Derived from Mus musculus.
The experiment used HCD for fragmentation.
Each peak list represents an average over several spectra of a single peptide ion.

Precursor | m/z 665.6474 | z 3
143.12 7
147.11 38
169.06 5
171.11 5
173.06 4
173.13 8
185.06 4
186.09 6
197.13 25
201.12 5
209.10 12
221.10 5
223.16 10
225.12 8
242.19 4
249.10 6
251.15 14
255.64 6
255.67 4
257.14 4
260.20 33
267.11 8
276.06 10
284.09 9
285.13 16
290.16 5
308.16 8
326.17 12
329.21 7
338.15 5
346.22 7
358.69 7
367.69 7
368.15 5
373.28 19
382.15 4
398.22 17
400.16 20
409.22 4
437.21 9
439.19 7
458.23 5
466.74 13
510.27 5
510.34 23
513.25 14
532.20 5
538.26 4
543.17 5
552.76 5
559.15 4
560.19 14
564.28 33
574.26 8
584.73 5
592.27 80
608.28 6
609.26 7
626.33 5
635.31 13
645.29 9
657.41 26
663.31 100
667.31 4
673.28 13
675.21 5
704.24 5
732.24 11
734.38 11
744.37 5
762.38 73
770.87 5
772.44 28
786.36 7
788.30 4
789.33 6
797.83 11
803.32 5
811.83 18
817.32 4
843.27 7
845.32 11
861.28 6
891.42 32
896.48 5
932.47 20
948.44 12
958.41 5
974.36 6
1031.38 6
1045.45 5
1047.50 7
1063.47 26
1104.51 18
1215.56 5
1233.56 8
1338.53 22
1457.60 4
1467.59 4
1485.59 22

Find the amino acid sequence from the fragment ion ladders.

Precursor record: m/z 665.6474 | charge 3+ | neutral mass 1993.920 Da.

y series, C-terminal residue first, counted from water plus a proton (19.018):
y1 147.11: +128.09 = K
y2 260.20: +113.09 = L/I
y3 373.28: +113.08 = L/I
y4 510.34: +137.06 = H
y5 657.41: +147.07 = F
y6 772.44: +115.03 = D
y 932.47: +160.03 = possibly C + G
y 1047.50: +115.03 = D
y 1104.51: +57.01 = G
y 1233.56: +129.05 = E
What is left from the last y ion to MH+: 761.37 = residues left unassigned

The b series is read from the N-terminus and starts from a proton (1.007):
b 225.12: +224.11 = residues left unassigned
b 326.17: +101.05 = T
b 592.27: +266.10 = possibly E + H
b 663.31: +71.04 = A
b 762.38: +99.07 = V
b 891.42: +129.04 = E
b 948.44: +57.02 = G
b 1063.47: +115.03 = D
b 1338.53: +275.06 = residues left unassigned
b 1485.59: +147.06 = F

So far the sequence reads <224.11>T<266.10>AVEGD<160.03>DFHLLK, with masses in place of the unread parts. L is written for L/I.

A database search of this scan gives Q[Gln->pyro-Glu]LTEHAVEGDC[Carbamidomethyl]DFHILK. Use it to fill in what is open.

224.11 Da is Q[Gln->pyro-Glu]L, whose residues add up to 224.116.
266.10 Da is EH, whose residues add up to 266.102.
160.03 Da is C[Carbamidomethyl], whose residues add up to 160.031.
Calculated mass 1993.920 Da; observed 1993.920 Da.

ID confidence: 0.99
Peaks accounted for:
internal AV-28 143.12
y1 147.11
internal AV 171.11
internal GD 173.06
a2 197.13
internal HA 209.10
internal HI-28 223.16
b2 225.12
y2-18 242.19
internal EH-18 249.10
internal HI 251.15
y4^2+ 255.67
internal FH-28 257.14
y2 260.20
internal EH 267.11
internal DC[Carbamidomethyl] 276.06
internal FH 285.13
b3-18 308.16
b3 326.17
y5^2+ 329.21
internal EHA 338.15
internal TEH 368.15
y3 373.28
internal FHI 398.22
internal DFH 400.16
internal EHAV 437.21
internal TEHA 439.19
y7-17^2+ 458.23
y7^2+ 466.74
y4 510.34
internal DFHI 513.25
y9^2+ 552.76
internal C[Carbamidomethyl]DFH 560.19
a5 564.28
b5-18 574.26
b5 592.27
y10-18^2+ 608.28
a6 635.31
y5 657.41
b6 663.31
a7 734.38
b7-18 744.37
b7 762.38
y13^2+ 770.87
y6 772.44
b14-17^2+ 803.32
b14^2+ 811.83
b8 891.42
y7 932.47
b9 948.44
b10-18 1045.45
y8 1047.50
b10 1063.47
y9 1104.51
y10-18 1215.56
y10 1233.56
b12 1338.53
a13 1457.60
b13-18 1467.59
b13 1485.59